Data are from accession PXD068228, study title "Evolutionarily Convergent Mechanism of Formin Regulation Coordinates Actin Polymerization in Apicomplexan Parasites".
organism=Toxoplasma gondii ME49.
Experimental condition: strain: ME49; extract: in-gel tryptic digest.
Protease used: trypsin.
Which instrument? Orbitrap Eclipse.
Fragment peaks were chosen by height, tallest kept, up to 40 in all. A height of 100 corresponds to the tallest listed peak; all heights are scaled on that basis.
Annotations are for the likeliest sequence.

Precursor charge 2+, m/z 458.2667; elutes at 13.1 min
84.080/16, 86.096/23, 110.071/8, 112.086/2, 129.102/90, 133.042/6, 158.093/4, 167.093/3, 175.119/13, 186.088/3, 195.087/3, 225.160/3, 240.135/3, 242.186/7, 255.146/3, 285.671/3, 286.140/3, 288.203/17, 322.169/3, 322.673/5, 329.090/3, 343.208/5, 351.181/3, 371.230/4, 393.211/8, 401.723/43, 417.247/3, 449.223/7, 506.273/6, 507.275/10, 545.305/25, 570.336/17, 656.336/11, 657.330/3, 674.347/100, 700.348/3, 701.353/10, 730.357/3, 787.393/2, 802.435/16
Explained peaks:
y1 +R 175.12
y2 +I 288.20
y3 +E 417.25
y4 +Q 545.31
y5 +E 674.35
y6 +K 802.44
y6^2 401.72
b2 +LK 242.19
b3 +E 371.23
y1-17 158.09
y5-18 656.34
y5-17 657.33
y6-17^2 393.21
b2-17 225.16
K-17 immonium 84.08
L/I immonium 86.10
R-17 immonium 112.09
Proposed sequence: LKEQEIR, very high
Modified residues: none
Chemical formula: C39H70N12O13
Theoretical neutral mass: 914.5185 Da
Intensity explained: 60%
Bonds covered: 6 of 6
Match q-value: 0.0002
Source protein: Vacuolar ATP synthase subunit d, putative (TGME49_259010, A0A125YPI1)
Location: 361-367
Order not shown by the fragments: none